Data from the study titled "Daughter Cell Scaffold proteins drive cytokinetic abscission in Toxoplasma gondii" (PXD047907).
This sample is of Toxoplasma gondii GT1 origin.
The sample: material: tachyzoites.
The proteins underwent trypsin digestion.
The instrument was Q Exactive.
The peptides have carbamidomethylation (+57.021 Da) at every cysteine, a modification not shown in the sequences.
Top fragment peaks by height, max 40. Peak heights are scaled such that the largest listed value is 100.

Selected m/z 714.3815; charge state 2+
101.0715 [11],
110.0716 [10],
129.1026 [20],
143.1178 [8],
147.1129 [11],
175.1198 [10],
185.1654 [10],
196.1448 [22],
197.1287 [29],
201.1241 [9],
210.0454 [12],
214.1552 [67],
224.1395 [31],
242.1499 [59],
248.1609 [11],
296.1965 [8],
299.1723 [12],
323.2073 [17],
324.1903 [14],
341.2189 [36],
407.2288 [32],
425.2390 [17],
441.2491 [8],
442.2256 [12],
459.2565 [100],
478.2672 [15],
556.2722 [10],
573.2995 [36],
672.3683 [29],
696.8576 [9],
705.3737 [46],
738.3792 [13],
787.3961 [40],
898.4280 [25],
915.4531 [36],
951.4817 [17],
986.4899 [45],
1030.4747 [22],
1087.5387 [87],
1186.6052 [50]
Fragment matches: 147.11 is y1 +K, 248.16 is y2 +T, 459.26 is y4 +PN, 573.30 is y5 +N, 672.37 is y6 +V, 787.40 is y7 +D, 915.45 is y8 +Q, 986.49 is y9 +A, 1087.54 is y10 +T, 1186.61 is y11 +V, 242.15 is b2 +QL, 341.22 is b3 +V, 129.10 is y1-H2O, 441.25 is y4-H2O, 442.23 is y4-NH3, 556.27 is y5-NH3, 898.43 is y8-NH3, 224.14 is b2-H2O, 323.21 is b3-H2O, 324.19 is b3-NH3, 425.24 is b4-NH3, 738.38 is b7-H2O, 951.48 is b9-H2O, 101.07 is a1, 214.16 is a2, 705.37 is parent-H2O++, 201.12 is int. VT
First choice: QLVTAQDVNPNTK (99%)
Share of listed intensity explained: 81%
Bonds covered: 10 of 12
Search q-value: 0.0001
Protein match: Serpin (Serine proteinase inhibitor) superfamily protein (TGGT1_246130, S7V152)
Location: 168-180
Species: Toxoplasma gondii